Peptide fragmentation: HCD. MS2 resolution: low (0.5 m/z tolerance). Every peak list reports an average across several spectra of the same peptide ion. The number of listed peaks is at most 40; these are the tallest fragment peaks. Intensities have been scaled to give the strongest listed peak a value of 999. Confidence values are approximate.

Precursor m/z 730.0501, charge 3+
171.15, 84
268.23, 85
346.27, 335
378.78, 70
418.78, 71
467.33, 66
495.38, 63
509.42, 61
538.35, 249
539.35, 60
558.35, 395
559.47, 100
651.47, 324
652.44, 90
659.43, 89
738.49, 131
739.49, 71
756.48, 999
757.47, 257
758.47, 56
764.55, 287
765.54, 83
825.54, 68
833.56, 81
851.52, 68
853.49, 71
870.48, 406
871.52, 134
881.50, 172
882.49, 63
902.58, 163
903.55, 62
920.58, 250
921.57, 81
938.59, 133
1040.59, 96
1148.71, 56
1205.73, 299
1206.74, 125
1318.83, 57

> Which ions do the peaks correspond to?
756.48 -> y7; 870.48 -> y8; 558.35 -> y5; 346.27 -> y3; 651.47 -> b6; 1205.73 -> b12; 764.55 -> b7; 757.47 -> y7 M+1; 920.58 -> b9-H2O; 538.35 -> b5; 871.52 -> y8 M+1; 938.59 -> b9; 738.49 -> y7-H2O; 1206.74 -> b12 M+1; 559.47 -> y5 M+1; 1040.59 -> y10; 652.44 -> b6 M+1; 659.43 -> y6; 833.56 -> b8-H2O; 921.57 -> b9-H2O M+1; 853.49 -> y8-NH3; 378.78 -> y7++; 851.52 -> b8; 467.33 -> b4; 509.42 -> b10-H2O++; 539.35 -> b5 M+1; 1318.83 -> b13; 1148.71 -> b11

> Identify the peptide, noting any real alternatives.
SIEHAIISSPLGINPTPDGNR (prob. 0.99)

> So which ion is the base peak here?
m/z 756.48 is y7: the last 7 residues (PTPDGNR), charge 1+.

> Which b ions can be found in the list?
b4, b5, b6, b7, b8, b9, b11, b12 and b13.

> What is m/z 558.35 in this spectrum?
At m/z 558.35 the ion is y5, which denotes the last 5 residues (PDGNR), charge 1+.